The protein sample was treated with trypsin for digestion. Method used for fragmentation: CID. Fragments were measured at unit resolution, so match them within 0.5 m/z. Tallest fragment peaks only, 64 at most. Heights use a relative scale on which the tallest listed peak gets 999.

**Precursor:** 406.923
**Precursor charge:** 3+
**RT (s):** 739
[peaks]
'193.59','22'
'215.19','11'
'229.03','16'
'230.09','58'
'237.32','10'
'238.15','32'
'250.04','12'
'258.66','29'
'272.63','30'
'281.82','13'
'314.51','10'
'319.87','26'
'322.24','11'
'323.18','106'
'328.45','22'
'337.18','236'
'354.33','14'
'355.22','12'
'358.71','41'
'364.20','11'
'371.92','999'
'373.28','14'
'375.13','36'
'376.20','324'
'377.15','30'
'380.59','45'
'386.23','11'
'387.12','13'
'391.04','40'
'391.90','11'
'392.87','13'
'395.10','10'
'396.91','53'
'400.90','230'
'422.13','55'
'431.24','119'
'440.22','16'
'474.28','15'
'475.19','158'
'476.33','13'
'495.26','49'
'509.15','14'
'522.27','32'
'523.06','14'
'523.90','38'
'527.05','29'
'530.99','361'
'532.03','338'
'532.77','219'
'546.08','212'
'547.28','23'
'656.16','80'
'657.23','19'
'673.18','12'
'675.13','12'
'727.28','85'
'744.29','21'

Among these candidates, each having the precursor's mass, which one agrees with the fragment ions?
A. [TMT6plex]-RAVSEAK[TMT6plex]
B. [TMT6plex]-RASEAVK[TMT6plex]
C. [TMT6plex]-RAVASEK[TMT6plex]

It's B: [TMT6plex]-RASEAVK[TMT6plex]. The b and y ions that match come to 7 for A, 13 for B and 6 for C.

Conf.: 0.99
Peak labels:
193.59 b1^2
238.15 y2^2
272.63 b3^2
337.18 b4^2
376.20 y1
377.15 y1 isotope
400.90 p-H2O^3
422.13 b6^2
475.19 y2
476.33 y2 isotope
546.08 y3
727.28 b5-NH3
744.29 b5